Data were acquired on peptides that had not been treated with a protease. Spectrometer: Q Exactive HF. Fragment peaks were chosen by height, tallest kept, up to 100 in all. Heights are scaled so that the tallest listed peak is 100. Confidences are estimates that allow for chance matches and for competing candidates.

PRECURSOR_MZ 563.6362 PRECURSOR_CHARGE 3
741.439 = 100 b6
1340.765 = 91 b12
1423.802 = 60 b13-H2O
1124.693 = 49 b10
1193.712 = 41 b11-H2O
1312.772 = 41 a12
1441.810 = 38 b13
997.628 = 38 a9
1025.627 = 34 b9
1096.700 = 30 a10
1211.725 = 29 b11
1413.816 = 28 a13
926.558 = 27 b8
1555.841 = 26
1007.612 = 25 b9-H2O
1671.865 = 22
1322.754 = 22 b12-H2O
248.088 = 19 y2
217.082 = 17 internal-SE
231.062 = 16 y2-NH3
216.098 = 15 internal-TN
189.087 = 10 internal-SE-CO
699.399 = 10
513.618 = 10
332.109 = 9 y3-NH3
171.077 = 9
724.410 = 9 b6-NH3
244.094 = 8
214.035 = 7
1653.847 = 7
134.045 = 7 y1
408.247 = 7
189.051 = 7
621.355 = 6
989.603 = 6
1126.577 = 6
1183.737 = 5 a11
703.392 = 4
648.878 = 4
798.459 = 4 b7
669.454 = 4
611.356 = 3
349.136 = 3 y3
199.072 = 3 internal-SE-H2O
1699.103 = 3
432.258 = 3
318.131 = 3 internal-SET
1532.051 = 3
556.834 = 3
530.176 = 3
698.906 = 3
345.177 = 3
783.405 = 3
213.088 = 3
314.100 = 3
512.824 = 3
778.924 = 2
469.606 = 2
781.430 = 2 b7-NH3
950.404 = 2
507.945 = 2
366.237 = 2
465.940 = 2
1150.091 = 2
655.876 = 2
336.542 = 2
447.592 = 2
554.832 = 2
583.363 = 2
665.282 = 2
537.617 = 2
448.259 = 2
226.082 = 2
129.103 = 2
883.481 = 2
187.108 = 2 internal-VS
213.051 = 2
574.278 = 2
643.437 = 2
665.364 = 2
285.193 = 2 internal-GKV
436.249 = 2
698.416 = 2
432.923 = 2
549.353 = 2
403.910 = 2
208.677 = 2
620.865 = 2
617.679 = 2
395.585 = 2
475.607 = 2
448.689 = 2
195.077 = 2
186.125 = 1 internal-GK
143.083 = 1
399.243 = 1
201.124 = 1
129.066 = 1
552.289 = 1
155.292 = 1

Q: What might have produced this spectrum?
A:
#1 TRRIVDGKVVSETND (confidence 0.99)

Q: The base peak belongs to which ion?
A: m/z 741.439 = b6; the first 6 residues (TRRIVD), charge 1+.

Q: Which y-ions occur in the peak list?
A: y1, y2 and y3.